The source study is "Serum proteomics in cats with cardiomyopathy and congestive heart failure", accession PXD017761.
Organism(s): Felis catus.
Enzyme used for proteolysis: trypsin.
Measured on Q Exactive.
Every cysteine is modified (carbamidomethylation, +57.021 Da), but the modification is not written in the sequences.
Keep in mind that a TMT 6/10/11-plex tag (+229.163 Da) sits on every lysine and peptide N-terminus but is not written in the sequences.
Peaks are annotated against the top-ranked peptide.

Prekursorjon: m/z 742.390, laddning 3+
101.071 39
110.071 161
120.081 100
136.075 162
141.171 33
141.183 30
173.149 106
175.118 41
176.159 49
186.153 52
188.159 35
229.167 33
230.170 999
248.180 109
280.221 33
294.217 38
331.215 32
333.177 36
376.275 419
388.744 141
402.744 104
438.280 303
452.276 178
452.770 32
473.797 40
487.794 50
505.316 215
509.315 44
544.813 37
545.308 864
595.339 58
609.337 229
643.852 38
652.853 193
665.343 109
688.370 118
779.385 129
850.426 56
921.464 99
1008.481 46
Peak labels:
230.170  intact tag
545.308  b6++
376.275  y1+
609.337  b7++
505.316  y2+
652.853  b8++
452.276  b4++
779.385  y4+
688.370  b9++
665.343  y3+
402.744  b3++
921.464  y6+
850.426  y5+
487.794  b5++
101.071  immonium Q
643.852  b8-H2O++
294.217  b1++
333.177  y3++
Candidate sequences:
1. KGCVADQSAANCEK, probability 99%
Mods: only the fixed ones; Chemical formula: C83[13C]12H160N23[15N]3O30S2; Theoretical neutral mass: 2224.1549 Da; Matched intensity: 70%; Bonds covered: 12 of 13; Source protein: Albumin (ALB, P49064); Location: 75-88; Protein's organism: Felis catus; Observed mass: 2224.148 Da; Termini: one end was not made by the enzyme